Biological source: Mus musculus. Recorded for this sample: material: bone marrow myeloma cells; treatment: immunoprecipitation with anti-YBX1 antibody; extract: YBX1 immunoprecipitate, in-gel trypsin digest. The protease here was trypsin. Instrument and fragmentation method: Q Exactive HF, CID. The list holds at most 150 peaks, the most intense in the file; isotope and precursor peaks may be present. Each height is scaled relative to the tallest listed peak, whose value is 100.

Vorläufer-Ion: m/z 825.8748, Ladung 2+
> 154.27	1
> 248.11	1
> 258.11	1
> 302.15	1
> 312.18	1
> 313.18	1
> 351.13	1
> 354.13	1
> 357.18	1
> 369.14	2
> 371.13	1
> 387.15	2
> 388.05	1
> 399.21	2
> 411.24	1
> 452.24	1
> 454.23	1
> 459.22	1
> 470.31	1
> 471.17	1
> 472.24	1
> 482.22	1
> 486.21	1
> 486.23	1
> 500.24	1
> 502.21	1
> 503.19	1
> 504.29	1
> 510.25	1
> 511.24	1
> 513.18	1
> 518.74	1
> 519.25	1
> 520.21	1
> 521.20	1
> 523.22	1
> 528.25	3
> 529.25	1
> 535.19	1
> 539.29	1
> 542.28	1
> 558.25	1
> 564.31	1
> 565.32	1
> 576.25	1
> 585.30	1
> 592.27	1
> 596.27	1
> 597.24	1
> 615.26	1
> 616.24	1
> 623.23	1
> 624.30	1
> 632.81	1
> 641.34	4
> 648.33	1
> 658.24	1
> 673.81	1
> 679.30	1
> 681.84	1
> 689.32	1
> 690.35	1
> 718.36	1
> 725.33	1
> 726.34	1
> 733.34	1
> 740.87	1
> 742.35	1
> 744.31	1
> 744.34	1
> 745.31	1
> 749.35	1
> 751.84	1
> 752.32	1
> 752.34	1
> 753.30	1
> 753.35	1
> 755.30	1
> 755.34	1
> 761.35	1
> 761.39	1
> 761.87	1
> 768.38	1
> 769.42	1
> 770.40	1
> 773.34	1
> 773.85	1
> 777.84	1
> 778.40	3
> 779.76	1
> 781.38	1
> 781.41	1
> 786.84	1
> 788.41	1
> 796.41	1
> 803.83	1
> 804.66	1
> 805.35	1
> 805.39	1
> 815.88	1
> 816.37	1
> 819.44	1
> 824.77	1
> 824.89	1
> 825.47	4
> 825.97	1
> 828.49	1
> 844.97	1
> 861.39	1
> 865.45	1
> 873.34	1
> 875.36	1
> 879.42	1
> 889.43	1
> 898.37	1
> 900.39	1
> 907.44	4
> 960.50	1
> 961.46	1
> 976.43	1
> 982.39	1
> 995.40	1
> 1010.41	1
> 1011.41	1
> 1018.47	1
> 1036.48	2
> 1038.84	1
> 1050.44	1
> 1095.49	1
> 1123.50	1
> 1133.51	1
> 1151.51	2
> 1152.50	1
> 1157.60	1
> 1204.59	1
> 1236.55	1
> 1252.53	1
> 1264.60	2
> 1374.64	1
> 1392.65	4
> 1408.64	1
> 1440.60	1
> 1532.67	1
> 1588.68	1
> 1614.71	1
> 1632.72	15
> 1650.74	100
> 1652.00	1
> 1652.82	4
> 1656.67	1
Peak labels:
- 1650.74: p
- 641.34: y5
- 1392.65: y11
- 907.44: y7
- 778.40: y6
- 528.25: y4
- 387.15: b3
- 1264.60: y10
- 1151.51: y9
- 399.21: y3
- 369.14: b3-H2O
- 1036.48: y8
- 1374.64: y11-H2O
- 1010.41: b8
- 1011.41: b8 iso1
- 500.24: b4
- 518.74: y8++
- 1123.50: b9
- 615.26: b5
- 1252.53: b10
- 1152.50: y9 iso1
- 873.34: b7
- 1095.49: a9
- 761.35: y12++
- 1018.47: y8-H2O
- 312.18: y2
- 744.31: b6
- 454.23: y7++
- 472.24: a4
- 889.43: y7-H2O
- 1133.51: y9-H2O
- 482.22: b4-H2O
- 576.25: y9++
Sequence: EEQLDEEHLESHR
Confidence: very high, 99%
Modified residues: none | Formula: C67H103N21O28 | Calculated mass: 1649.7281 Da | Precursor error: +4.2 ppm | Share of listed intensity explained: 70% | Cleavages seen: 11 of 12 | Organism: Mus musculus | Neutral mass: 1649.735 Da | Peptide ends: one end was not made by the enzyme | Stretches of unproven order: H12-R13